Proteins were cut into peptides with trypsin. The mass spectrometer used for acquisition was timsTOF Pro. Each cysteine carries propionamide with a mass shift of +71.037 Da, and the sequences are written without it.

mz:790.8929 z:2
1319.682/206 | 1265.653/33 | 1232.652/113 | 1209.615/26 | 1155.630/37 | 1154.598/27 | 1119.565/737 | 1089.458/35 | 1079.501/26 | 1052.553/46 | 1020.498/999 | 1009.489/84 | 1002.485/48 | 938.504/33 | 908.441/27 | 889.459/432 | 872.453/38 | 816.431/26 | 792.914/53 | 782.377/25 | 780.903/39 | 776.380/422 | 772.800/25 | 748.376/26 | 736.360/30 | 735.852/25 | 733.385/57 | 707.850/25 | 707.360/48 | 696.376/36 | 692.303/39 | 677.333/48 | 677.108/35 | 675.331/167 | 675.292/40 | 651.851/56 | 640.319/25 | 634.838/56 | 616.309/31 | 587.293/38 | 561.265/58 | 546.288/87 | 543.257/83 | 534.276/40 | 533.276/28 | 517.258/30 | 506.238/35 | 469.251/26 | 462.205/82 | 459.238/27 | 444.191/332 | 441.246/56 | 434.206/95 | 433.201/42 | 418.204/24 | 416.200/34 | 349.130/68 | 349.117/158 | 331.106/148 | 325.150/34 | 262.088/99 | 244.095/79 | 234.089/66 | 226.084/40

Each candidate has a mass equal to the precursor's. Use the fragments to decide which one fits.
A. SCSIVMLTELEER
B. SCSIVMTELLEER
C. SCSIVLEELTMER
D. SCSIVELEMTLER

A
How many b and y ions does each candidate match? 14 for A, 12 for B, 8 for C and 8 for D.

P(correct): 99%
Labelled peaks: 1020.498 (y8+), 1119.565 (y9+), 889.459 (y7+), 776.380 (y6+), 444.191 (b4-H2O+), 1319.682 (y11+), 675.331 (y5+), 349.117 (b3+), 331.106 (b3-H2O+), 1232.652 (y10+), 262.088 (b2+), 434.206 (a4+), 546.288 (y4+), 543.257 (b5-H2O+), 462.205 (b4+), 234.089 (a2+), 561.265 (b5+), 1002.485 (y8-H2O+), 433.201 (y3+), 692.303 (b6+), 533.276 (a5+), 782.377 (prec-NH3++)